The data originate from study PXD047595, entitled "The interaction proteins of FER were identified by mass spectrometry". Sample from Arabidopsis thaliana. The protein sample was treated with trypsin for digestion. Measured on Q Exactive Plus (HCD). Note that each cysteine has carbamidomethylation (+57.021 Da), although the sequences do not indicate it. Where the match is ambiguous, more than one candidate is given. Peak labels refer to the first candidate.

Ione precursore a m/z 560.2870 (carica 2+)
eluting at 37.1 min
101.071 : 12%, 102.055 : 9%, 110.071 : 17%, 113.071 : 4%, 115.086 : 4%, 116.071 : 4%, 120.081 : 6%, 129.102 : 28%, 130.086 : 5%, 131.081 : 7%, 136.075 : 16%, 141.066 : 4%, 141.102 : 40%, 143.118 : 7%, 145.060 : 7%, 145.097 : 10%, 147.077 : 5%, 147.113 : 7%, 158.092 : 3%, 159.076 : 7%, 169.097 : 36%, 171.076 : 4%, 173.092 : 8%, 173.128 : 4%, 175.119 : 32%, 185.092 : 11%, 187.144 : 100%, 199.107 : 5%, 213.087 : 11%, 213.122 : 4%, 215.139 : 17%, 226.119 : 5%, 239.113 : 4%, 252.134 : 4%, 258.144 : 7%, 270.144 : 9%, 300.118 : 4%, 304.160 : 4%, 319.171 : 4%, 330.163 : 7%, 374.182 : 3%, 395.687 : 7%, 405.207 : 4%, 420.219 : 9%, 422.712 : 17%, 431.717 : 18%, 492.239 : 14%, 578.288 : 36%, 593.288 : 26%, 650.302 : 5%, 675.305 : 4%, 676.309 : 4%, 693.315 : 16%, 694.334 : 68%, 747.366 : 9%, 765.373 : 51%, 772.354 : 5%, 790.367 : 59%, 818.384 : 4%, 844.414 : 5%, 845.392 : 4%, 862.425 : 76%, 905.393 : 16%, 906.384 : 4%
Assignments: {"immonium E": 102.055, "b2": 145.060, "y1-NH3": 158.092, "y1": 175.119, "internal-PAT-H2O": 252.134, "b3": 258.144, "internal-PAT": 270.144, "y2": 304.160, "y7-H2O 2+": 374.182, "y3": 405.207, "y8-H2O 2+": 422.712, "y8 2+": 431.717, "y4": 492.239, "y5": 593.288, "y6": 694.334, "y7-H2O": 747.366, "y7": 765.373, "y8-H2O": 844.414, "y8-NH3": 845.392, "y8": 862.425}
ID: SGLPATTSTER [99%]
Modified residues: none
Calculated mass: 1118.5568 Da
Error: +2.4 ppm
Explained intensity: 39%
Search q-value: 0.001
Residues whose order the peaks leave open: S1-G2